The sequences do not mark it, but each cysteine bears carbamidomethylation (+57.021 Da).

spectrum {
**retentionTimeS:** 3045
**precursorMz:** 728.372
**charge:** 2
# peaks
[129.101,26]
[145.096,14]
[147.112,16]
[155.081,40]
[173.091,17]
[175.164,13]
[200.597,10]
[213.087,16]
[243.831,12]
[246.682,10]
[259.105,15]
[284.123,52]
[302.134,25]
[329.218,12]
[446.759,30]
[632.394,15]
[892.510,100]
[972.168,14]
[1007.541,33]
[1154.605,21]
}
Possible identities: {"ATEFDPYSLTLAK": "99%"}
Calculated mass: 1454.7293 Da | Explained intensity: 82% | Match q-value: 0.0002 | Order not shown by the fragments: A1-T2, P6-Y7, S8-A12
Assigned peaks: 129.101 -> y1-H2O; 145.096 -> a2; 147.112 -> y1; 155.081 -> b2-H2O; 173.091 -> b2; 213.087 -> int DP; 284.123 -> b3-H2O; 302.134 -> b3; 446.759 -> y8^2; 632.394 -> y6; 892.510 -> y8; 1007.541 -> y9; 1154.605 -> y10

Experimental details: The peptides result from digestion with trypsin. Measured on Orbitrap Fusion Lumos (HCD).